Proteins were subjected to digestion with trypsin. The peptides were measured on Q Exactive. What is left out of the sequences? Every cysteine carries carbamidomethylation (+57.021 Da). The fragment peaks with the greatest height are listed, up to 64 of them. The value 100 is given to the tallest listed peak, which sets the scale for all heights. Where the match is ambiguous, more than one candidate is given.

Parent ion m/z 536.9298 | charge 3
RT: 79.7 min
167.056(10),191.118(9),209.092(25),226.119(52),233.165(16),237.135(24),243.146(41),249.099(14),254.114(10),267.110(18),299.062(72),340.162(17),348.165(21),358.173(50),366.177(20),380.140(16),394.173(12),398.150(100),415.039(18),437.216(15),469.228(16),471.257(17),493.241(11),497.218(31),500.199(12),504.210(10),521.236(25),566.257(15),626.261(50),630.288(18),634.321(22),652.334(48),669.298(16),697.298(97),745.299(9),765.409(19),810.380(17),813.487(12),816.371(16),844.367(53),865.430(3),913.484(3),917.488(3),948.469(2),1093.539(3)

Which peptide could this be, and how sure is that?
MEHVEAFINKDYL
P(correct): 99%

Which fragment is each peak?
[(348.165, "internal-EHV-18"), (358.173, "internal-NKD"), (366.177, "internal-EHV"), (380.140, "b3-18"), (398.150, "b3"), (437.216, "internal-HVEA"), (471.257, "internal-INKD"), (497.218, "b4"), (521.236, "internal-NKDY"), (626.261, "b5"), (634.321, "y5-18"), (652.334, "y5"), (669.298, "a6"), (697.298, "b6"), (765.409, "y6"), (816.371, "a7"), (844.367, "b7")]

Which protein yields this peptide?
Alpha-1-antitrypsin homolog (LOC106608112, A0A1S3SAE4), residues 292 to 304.

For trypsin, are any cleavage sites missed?
Cleavage did not occur after K10; the total is 1.